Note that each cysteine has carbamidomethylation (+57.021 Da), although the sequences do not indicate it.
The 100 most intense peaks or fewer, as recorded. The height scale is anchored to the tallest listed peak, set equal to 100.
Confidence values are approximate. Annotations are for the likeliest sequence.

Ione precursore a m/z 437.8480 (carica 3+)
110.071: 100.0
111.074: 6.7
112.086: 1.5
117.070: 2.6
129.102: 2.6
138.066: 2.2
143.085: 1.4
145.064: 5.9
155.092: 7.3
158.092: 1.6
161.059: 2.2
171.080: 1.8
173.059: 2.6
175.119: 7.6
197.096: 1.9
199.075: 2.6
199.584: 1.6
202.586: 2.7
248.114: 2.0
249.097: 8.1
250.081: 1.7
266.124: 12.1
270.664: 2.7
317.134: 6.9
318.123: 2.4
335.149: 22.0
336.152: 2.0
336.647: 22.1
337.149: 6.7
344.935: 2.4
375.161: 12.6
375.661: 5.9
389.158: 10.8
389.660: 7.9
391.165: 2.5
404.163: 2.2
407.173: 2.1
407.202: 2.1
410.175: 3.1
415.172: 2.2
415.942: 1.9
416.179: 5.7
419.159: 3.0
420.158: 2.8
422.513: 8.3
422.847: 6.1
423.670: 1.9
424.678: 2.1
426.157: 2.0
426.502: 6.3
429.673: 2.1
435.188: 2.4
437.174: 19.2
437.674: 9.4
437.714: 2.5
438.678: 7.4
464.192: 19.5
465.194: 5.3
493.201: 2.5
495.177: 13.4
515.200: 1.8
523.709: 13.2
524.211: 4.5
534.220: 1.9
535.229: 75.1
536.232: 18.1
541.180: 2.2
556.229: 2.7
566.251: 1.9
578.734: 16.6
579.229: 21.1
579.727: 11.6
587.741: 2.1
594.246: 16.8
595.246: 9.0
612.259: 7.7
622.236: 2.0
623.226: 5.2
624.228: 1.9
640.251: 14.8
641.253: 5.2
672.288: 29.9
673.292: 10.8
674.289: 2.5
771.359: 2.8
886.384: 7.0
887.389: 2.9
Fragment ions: imm H 110.071, imm H+i 111.074, imm R-17 112.086, y1-17 158.092, y1 175.119, b2-18 248.114, b2-17 249.097, b2 266.124, y2-17 318.123, y2 335.149, y2+i 336.152, y5^2 336.647, y5^2+i 337.149, b6^2 389.158, b6^2+i 389.660, b7^2 424.678, b3 426.157, y3 464.192, y3+i 465.194, y8-17^2 515.200, y8^2 523.709, y8^2+i 524.211, y4 535.229, y4+i 536.232, b4 541.180, y9-18^2 578.734, y9-17^2 579.229, y9-17^2+i 579.727, y9^2 587.741, a5 612.259, b5-18 622.236, b5-17 623.226, b5-17+i 624.228, b5 640.251, b5+i 641.253, y5 672.288, y5+i 673.292, y5+2i 674.289, y6 771.359, y7 886.384, y7+i 887.389
Interpretation: HQCS(fo)VHAECR
Estimated probability: 90%
Chemical formula: C50H78N20O18S2 | Calculated mass: 1310.5244 Da | Mass error: -1.7 ppm | Share of listed intensity explained: 70% | Bond coverage: 9 of 9 | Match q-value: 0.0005 | Taxon: Homo sapiens

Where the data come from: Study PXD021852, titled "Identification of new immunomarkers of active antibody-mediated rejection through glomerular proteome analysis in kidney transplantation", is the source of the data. Species sampled: Homo sapiens. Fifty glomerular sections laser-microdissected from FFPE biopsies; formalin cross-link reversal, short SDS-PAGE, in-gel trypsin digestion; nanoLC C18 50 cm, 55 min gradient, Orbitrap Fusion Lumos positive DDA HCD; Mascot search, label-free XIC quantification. Sample conditions: material: laser-microdissected glomeruli from FFPE kidney allograft biopsy. The digesting enzyme was trypsin. Mass spectrometer: Orbitrap Fusion Lumos.